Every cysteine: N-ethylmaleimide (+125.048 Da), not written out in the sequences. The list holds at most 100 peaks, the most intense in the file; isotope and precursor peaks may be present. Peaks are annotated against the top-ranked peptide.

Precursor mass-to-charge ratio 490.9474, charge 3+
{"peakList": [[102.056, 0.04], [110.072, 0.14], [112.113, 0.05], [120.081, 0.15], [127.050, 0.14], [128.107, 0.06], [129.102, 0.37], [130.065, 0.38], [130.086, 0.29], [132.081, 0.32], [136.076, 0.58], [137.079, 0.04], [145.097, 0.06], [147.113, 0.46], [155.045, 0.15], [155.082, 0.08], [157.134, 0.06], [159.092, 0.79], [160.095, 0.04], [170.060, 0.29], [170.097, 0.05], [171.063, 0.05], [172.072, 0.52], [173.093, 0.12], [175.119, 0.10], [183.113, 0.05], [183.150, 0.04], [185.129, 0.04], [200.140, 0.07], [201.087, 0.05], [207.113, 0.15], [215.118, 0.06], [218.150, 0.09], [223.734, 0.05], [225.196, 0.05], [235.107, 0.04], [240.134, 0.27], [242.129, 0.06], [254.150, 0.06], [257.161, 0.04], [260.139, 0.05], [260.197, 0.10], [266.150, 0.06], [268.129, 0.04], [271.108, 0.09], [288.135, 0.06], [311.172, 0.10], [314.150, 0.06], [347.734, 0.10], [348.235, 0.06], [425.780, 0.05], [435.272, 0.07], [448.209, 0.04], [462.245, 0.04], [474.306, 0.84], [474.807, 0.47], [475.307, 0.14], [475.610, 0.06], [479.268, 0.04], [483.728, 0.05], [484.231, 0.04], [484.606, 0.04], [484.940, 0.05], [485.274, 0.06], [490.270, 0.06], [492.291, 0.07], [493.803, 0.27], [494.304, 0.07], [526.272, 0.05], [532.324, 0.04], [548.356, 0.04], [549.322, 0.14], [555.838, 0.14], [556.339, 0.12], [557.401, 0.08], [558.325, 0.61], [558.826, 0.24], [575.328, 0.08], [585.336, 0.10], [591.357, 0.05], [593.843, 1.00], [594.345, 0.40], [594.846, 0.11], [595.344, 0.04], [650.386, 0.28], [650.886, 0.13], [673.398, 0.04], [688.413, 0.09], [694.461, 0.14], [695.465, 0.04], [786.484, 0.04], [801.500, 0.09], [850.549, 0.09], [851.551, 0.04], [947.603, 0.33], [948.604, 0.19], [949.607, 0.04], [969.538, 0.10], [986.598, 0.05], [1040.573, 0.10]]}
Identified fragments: y1 147.113, y2 218.150, y6 673.398, y7 786.484, y9 986.598, y9^2+ 493.803, y10^2+ 558.325, y11^2+ 593.843, y12^2+ 650.386, b2 172.072, y1-H2O 129.102, y1-NH3 130.086, y2-H2O 200.140, y10-H2O^2+ 549.322, b2-NH3 155.045, b3-NH3 268.129, a3 257.161, precursor-H2O^3+ 484.940, precursor-NH3^3+ 485.274, immonium E 102.056, y9^2+ isotope 494.304, y10^2+ isotope 558.826, y11^2+ isotope 594.345, y11^2+ 2nd isotope 594.846, y11^2+ 3rd isotope 595.344, y12^2+ isotope 650.886
Match: GNIAESLLREGLAK
Confidence in the match: 99%
Elemental formula: C63H111N19O21; Theoretical neutral mass: 1469.8202 Da; Backbone bonds with an ion: 8 of 13; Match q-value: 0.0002; Species: Drosophila melanogaster; Residues the ladder does not order: G1-N2, S6-L7, R9-L12

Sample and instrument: Organism: Drosophila melanogaster. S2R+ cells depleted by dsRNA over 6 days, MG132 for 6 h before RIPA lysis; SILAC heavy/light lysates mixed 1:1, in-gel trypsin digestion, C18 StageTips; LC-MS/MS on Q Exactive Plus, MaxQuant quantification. Experimental condition: strain: S2R+; material: cells; genotype: control knockdown (lacZ dsRNA). The proteins were cleaved with trypsin. Acquired on Q Exactive Plus with HCD.